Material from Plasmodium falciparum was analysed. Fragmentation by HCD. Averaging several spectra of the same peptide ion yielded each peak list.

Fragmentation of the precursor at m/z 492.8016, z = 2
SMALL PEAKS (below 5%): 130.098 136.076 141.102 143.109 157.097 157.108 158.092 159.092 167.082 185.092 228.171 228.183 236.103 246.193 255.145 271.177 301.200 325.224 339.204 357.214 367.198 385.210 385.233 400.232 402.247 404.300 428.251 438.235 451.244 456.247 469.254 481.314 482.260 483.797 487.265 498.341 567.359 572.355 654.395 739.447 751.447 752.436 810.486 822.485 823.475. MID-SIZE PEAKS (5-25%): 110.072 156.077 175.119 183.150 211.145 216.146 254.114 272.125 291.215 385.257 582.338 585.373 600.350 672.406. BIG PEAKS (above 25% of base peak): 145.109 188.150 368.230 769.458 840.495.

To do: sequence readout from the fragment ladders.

Precursor at m/z 492.8016 and 2+, hence neutral mass 983.589 Da.

y-ion ladder, read starting at the C-terminus, from H2O plus a proton (19.018):
y1 175.119: +156.101 = R
y3 385.257: +210.138 = a gap consistent with L/I + P
y4 498.341: +113.084 = L/I
y5 585.373: +87.032 = S
y6 672.406: +87.033 = S
y7 769.458: +97.052 = P
MH+ exceeds the last y ion by 215.14, corresponding to A with the terminal +144.10

The b-ion series, read from the N-terminus, with a start of 1.007 (one proton):
b1 216.146: +215.139 = A with the terminal +144.10
b3 400.232: +184.086 = a gap consistent with P + S
b4 487.265: +87.033 = S
b5 600.350: +113.085 = L/I
b7 810.486: +210.136 = a gap consistent with L/I + P
Spacing between the final b ion and MH+ minus water: 156.10 = R

So far the sequence reads [iTRAQ4plex]-APSSL{210.136}R, with masses in place of the unread parts. L stands for leucine or isoleucine, which have the same mass.

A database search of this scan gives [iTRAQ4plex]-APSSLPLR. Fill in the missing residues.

Gap 210.136 -> PL (210.137)
The whole peptide comes to 983.589 Da, against 983.589 measured.

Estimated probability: 99%
Explained peaks:
145.11 intact tag
157.10 internal PS-CO
157.11 y1-H2O
158.09 y1-NH3
167.08 internal PS-H2O
175.12 y1
183.15 internal LP-CO
185.09 internal PS
188.15 a1
211.15 internal LP
216.15 b1
254.11 internal PSS-H2O
271.18 y2-NH3
272.13 internal PSS
368.23 y3-NH3
385.21 internal PSSL
385.23 y7^2
385.26 y3
400.23 b3
469.25 b4-H2O
481.31 y4-NH3
482.26 internal PSSLP
483.80 precursor-H2O^2
487.27 b4
498.34 y4
567.36 y5-H2O
572.36 a5
582.34 b5-H2O
585.37 y5
600.35 b5
654.40 y6-H2O
672.41 y6
751.45 y7-H2O
752.44 y7-NH3
769.46 y7
810.49 b7